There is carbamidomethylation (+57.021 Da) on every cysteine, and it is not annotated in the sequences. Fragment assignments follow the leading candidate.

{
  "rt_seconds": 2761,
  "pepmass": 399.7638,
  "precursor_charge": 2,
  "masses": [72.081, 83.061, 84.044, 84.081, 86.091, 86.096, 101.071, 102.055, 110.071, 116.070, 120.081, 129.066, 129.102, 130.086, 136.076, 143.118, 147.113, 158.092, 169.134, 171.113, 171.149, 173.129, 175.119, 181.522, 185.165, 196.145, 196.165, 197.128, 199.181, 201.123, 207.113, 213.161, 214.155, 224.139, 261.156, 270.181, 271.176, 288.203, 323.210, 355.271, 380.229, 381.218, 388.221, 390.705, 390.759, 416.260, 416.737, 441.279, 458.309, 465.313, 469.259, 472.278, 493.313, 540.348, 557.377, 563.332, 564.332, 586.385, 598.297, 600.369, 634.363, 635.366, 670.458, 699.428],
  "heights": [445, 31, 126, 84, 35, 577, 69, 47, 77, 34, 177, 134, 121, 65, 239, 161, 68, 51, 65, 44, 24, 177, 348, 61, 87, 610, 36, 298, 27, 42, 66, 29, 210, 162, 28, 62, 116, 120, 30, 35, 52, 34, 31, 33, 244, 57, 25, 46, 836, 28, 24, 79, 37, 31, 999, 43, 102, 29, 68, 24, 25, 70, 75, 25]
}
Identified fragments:
mz,ion
175.119,y1 +R
288.203,y2 +L
458.309,y4 +VA
557.377,y5 +V
670.458,y6 +L
158.092,y1-NH3
271.176,y2-NH3
441.279,y4-NH3
540.348,y5-NH3
224.139,b2-H2O
323.210,b3-H2O
493.313,b5-H2O
101.071,a1
214.155,a2
390.759,precursor-H2O²⁺
143.118,int. VA-CO
171.113,int. VA
185.165,int. LV-CO
213.161,int. LV
270.181,int. VVA
72.081,immonium V
84.044,immonium Q-NH3
86.096,immonium L/I
Best hit: QLVVALR, very high, 99%
Modified residues: none
Elemental formula: C36H67N11O9
Precursor error: +0.9 ppm
Cleavages seen: 5 of 6
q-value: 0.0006
Protein match: Alpha-glucan water dikinase 1, putative (TGME49_214260, S8G4I1)
Neutral mass: 797.513 Da

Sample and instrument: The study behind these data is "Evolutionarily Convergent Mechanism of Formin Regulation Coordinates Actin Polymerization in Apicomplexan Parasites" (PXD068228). The sample originates from Toxoplasma gondii ME49. Recorded for this sample: strain: ME49; extract: in-gel tryptic digest. Enzyme used for proteolysis: trypsin. The spectra were recorded on Orbitrap Eclipse.